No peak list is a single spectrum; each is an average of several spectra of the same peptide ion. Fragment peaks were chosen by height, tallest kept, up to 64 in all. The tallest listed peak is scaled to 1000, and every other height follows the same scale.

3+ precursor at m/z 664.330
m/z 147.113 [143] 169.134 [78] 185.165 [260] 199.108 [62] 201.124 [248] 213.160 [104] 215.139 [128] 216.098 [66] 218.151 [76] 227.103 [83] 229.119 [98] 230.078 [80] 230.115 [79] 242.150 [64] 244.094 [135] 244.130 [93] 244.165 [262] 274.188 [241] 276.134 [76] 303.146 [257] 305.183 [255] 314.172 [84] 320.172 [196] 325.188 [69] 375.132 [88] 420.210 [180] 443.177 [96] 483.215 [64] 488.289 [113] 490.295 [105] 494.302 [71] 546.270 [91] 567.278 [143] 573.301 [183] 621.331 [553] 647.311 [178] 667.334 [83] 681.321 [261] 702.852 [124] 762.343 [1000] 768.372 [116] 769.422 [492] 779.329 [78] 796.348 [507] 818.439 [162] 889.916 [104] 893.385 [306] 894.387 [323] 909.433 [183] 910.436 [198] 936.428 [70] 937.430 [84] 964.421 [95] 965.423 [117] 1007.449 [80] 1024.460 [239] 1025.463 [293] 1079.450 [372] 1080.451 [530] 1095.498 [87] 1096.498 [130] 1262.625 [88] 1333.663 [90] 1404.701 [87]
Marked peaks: 147.11 y_1+ +K | 818.44 y_7+ | 1262.63 y_11+ | 1333.66 y_12+ +A | 667.33 y_12++ | 1404.70 y_13+ +A | 702.85 y_13++ | 768.37 y_14++ +M | 889.92 y_16++ +NE | 213.16 b_2+ +VL | 185.17 a_2+
Candidates, best first:
1. VLNEMAADDTLSEAVREK, probable
Chemical formula: C82H139N23O32S | Share of listed intensity explained: 12%

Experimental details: Source organism: Escherichia coli. Fragmentation was carried out by HCD.